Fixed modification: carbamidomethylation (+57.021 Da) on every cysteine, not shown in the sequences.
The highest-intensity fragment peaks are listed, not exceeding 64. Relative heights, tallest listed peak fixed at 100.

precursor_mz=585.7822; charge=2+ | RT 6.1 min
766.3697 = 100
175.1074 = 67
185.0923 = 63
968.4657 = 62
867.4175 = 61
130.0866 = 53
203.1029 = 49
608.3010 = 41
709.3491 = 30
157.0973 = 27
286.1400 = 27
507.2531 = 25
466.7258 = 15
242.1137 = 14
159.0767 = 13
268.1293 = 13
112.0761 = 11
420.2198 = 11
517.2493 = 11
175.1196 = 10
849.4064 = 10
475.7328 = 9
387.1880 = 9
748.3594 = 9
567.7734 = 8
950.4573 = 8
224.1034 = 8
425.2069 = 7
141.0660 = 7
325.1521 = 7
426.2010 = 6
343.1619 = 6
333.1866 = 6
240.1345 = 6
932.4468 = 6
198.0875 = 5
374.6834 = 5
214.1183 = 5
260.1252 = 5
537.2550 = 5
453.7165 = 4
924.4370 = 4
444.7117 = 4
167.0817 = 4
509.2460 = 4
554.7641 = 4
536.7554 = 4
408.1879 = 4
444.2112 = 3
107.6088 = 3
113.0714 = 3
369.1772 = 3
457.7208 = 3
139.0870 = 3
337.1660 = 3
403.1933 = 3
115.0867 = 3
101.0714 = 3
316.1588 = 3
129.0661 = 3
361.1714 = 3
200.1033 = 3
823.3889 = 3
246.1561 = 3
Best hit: TTTTGTTSSSAR (0.99)
Matched intensity: 72%
Bond coverage: 10 of 11
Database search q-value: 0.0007
Taxon: Chlorella vulgaris
Peak annotations:
766.3697 = 100 <y8>
175.1074 = 67 <a2>
185.0923 = 63 <b2-H2O>
968.4657 = 62 <y10>
867.4175 = 61 <y9>
130.0866 = 53 <unassigned>
203.1029 = 49 <b2>
608.3010 = 41 <y6>
709.3491 = 30 <y7>
157.0973 = 27 <unassigned>
286.1400 = 27 <b3-H2O>
507.2531 = 25 <y5>
466.7258 = 15 <unassigned>
242.1137 = 14 <internal TTG-H2O>
159.0767 = 13 <internal TG>
268.1293 = 13 <unassigned>
112.0761 = 11 <unassigned>
420.2198 = 11 <y4>
517.2493 = 11 <unassigned>
175.1196 = 10 <y1>
849.4064 = 10 <y9-H2O>
475.7328 = 9 <y10-H2O 2+>
387.1880 = 9 <b4-H2O>
748.3594 = 9 <y8-H2O>
567.7734 = 8 <unassigned>
950.4573 = 8 <y10-H2O>
224.1034 = 8 <unassigned>
425.2069 = 7 <y9-H2O 2+>
141.0660 = 7 <internal TG-H2O>
325.1521 = 7 <unassigned>
426.2010 = 6 <unassigned>
343.1619 = 6 <unassigned>
333.1866 = 6 <y3>
240.1345 = 6 <unassigned>
932.4468 = 6 <unassigned>
198.0875 = 5 <unassigned>
374.6834 = 5 <y8-H2O 2+>
214.1183 = 5 <unassigned>
260.1252 = 5 <internal TTG>
537.2550 = 5 <unassigned>
453.7165 = 4 <unassigned>
924.4370 = 4 <unassigned>
444.7117 = 4 <unassigned>
167.0817 = 4 <unassigned>
509.2460 = 4 <unassigned>
554.7641 = 4 <unassigned>
536.7554 = 4 <unassigned>
408.1879 = 4 <unassigned>
444.2112 = 3 <b5-H2O>
107.6088 = 3 <unassigned>
113.0714 = 3 <unassigned>
369.1772 = 3 <unassigned>
457.7208 = 3 <unassigned>
139.0870 = 3 <unassigned>
337.1660 = 3 <unassigned>
403.1933 = 3 <y4-NH3>
115.0867 = 3 <unassigned>
101.0714 = 3 <unassigned>
316.1588 = 3 <y3-NH3>
129.0661 = 3 <unassigned>
361.1714 = 3 <internal TTTG>
200.1033 = 3 <unassigned>
823.3889 = 3 <unassigned>
246.1561 = 3 <y2>

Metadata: This sample is of Chlorella vulgaris origin. Experimental condition: material: whole cells; treatment: spark discharge; extract: pellet; time: directly processed. enzyme=trypsin. Which instrument and fragmentation? Q Exactive and HCD.